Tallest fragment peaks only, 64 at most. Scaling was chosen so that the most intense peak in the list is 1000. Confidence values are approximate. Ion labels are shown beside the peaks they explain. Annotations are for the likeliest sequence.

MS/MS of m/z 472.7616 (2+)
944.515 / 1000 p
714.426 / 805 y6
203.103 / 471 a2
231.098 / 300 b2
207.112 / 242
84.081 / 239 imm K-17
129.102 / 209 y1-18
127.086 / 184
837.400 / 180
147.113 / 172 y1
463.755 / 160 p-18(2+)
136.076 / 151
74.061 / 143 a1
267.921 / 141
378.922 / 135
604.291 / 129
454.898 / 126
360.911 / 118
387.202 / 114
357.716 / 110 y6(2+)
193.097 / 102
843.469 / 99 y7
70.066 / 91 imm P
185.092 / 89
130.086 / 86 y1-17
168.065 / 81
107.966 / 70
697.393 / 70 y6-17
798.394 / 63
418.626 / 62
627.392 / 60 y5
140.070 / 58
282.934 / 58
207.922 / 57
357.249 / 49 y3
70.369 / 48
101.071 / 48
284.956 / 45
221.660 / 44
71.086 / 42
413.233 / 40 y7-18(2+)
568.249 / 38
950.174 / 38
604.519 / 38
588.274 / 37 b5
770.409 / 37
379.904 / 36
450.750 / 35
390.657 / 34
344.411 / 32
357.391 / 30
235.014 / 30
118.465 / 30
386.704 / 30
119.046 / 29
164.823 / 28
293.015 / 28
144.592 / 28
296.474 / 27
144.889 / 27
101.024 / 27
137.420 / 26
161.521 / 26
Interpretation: TESNRPLK
Confidence: 99%
Mods: none; Chemical formula: C39H69N13O14; Precursor mass error: -0.0 ppm; Matched intensity: 58%; Cleavages seen: 5 of 7; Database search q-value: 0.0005; Source protein: DNA-directed RNA polymerase subunit beta' (rpoC, A5FIJ4); Position in protein: 339-346; Protein's organism: Flavobacterium johnsoniae; Measured neutral mass: 943.509 Da

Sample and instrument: The sample comes from Flavobacterium johnsoniae. Experimental condition: strain: CJ1827 (streptomycin-resistant derivative of ATCC 17061); material: cell lysate; medium: Casitone Yeast Extract (CYE); extract: anti-GFP co-immunoprecipitation after DSSO cross-linking. The digest was prepared with trypsin. For these measurements the instrument was Q Exactive Plus. The software merged each recognised isotope cluster into one peak at charge 1.